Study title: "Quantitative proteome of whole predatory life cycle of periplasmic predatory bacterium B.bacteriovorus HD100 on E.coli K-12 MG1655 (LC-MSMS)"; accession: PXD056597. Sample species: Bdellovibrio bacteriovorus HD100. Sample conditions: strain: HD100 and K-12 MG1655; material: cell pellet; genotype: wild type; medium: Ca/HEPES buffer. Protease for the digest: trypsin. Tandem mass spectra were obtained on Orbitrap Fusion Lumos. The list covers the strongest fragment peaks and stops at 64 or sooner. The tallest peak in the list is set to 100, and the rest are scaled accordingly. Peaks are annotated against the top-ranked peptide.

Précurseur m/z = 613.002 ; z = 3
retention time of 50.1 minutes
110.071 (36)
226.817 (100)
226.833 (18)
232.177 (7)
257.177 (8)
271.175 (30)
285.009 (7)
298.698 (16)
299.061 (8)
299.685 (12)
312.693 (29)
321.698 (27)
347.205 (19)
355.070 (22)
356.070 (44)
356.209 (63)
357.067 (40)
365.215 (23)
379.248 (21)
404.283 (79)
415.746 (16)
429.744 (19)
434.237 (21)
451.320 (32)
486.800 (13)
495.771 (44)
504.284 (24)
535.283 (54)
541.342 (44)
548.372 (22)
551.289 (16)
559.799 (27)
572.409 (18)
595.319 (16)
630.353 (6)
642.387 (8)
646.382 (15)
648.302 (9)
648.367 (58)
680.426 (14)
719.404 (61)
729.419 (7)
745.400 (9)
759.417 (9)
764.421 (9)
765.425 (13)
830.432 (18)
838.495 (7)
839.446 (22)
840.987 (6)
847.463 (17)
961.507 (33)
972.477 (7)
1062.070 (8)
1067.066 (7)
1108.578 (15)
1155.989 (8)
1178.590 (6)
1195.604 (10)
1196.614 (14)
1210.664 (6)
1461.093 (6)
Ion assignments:
434.24 → y(4)
535.28 → y(5) +T
648.37 → y(6) +L
719.40 → y(7) +A
847.46 → y(8) +Q
961.51 → y(9) +N
1108.58 → y(10) +F
1195.60 → y(11) +S
404.28 → b(1) +[+304.2071]-V
541.34 → b(2) +H
271.18 → b(2)++
642.39 → b(3) +T
321.70 → b(3)++
729.42 → b(4) +S
365.22 → b(4)++
495.77 → b(6)++ +FN
559.80 → b(7)++ +Q
595.32 → b(8)++ +A
630.35 → y(6)-H2O
830.43 → y(8)-NH3
1178.59 → y(11)-NH3
312.69 → b(3)-H2O++
356.21 → b(4)-H2O++
429.74 → b(5)-H2O++
551.29 → b(7)-NH3++
110.07 → Imm-H
1196.61 → y(11) isotope
Matches:
1) [+304.2071]-VHTSFNQALTTTGR | 99%
Calculated monoisotopic mass: 1835.9815 Da | Share of listed intensity explained: 57% | Cleavages seen: 10 of 13 | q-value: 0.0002 | Protein: DNA polymerase I (polA, Q6MPP6) | Organism: Bdellovibrio bacteriovorus | Neutral mass: 1835.984 Da | Stretches of unproven order: T11-R14